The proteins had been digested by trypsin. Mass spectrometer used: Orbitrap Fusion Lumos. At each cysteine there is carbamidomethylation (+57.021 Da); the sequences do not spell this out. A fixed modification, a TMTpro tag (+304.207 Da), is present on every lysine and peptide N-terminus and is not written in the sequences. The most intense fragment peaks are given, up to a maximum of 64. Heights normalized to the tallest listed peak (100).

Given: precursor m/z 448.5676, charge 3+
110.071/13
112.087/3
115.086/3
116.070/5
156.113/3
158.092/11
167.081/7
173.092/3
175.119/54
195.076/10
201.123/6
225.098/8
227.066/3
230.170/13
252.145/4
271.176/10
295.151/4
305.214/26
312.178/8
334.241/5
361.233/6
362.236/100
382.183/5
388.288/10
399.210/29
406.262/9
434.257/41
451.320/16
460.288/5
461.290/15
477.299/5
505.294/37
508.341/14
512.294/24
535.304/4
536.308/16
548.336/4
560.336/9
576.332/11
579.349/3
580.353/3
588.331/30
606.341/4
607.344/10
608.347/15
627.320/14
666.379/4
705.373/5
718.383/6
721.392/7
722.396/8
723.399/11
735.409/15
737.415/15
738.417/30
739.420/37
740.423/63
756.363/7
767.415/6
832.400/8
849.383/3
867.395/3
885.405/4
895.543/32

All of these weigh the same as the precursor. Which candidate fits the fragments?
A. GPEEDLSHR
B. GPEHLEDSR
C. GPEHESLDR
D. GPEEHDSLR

Final answer: A, GPEEDLSHR. Ion types: b and y; matched: 10 for A, 5 for B, 5 for C and 6 for D.

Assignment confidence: 99%
Identified fragments: 110.071 is Imm-H, 112.087 is Imm-R-NH3, 158.092 is y1-NH3, 175.119 is y1, 295.151 is y2-NH3, 305.214 is cleaved tag, 312.178 is y2, 334.241 is a1, 362.236 is b1, 382.183 is y3-NH3, 399.210 is y3, 512.294 is y4, 560.336 is a3, 588.331 is b3, 627.320 is y5, 756.363 is y6, 832.400 is b5, 867.395 is y7-H2O, 885.405 is y7